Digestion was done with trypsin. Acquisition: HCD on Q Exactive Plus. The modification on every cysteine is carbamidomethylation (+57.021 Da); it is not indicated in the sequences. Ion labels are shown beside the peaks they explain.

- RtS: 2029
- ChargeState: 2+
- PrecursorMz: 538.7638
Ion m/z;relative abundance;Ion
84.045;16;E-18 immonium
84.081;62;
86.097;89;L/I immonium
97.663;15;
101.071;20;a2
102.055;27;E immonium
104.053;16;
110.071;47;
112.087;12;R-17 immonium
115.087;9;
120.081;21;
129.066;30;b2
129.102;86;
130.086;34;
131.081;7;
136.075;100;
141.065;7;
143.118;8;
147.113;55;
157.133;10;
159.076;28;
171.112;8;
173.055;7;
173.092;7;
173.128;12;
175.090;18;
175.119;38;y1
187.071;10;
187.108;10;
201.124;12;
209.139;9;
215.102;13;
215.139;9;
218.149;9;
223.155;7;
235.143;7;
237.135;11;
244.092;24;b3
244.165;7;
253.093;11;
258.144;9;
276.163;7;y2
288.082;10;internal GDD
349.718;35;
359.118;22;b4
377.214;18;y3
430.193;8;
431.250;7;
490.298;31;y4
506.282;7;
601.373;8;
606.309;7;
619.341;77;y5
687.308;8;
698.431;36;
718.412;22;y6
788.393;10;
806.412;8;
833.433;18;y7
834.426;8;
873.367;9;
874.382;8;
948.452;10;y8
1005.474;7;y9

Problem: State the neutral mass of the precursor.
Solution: The value is 1075.513 Da, the product of (m/z − 1.00728) and 2.

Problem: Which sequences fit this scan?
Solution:
* AGDDVELTTR (almost certain, 99%)

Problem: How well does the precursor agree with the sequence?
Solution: -1.4 ppm, based on a calculated m/z of 538.7646.